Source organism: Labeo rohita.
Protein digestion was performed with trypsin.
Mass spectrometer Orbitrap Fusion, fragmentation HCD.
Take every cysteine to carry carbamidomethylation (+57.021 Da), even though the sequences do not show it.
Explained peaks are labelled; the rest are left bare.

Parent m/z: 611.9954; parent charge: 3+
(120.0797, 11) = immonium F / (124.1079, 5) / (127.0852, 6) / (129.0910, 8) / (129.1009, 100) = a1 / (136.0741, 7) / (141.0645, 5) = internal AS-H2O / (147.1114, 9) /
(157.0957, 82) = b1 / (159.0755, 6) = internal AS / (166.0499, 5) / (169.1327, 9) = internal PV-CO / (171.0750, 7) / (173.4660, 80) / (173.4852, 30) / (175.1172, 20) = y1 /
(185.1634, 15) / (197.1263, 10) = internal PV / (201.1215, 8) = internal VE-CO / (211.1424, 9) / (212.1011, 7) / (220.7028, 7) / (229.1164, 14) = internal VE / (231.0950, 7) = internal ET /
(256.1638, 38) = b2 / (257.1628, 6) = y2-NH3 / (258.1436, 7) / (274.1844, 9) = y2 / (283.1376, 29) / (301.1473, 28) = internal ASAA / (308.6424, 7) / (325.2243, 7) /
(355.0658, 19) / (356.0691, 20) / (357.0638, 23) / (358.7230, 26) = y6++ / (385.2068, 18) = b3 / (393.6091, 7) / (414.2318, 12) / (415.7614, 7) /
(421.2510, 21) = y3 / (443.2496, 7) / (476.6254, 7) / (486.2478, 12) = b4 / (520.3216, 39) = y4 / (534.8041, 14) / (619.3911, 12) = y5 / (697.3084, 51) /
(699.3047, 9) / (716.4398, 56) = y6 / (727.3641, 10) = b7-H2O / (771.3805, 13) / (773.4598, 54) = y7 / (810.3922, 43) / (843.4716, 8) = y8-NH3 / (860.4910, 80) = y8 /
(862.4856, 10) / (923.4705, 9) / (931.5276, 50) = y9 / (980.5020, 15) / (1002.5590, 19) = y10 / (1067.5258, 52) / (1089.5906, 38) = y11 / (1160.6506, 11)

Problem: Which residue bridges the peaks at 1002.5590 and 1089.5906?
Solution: A difference of 87.0316 is observed; it matches serine (S), residue mass 87.0320.

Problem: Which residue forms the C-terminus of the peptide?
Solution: Arginine (R)

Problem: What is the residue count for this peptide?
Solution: 18 residues long.

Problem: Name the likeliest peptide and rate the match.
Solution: (+43.01)-LVETSTASAASGPVVFVR - 0.90

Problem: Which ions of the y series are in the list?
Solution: y1, y2, y3, y4, y5, y6, y7, y8, y9, y10 and y11.

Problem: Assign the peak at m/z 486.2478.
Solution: What appears at m/z 486.2478 is b4, namely the first 4 residues (LVET), charge 1+.

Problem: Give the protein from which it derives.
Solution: Gastrotropin-like protein (ROHU_003058, A0A498LG54), residues 109 to 126.

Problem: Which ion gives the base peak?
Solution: The m/z 129.1009 peak is a1, meaning the first residue (L), charge 1+, minus CO.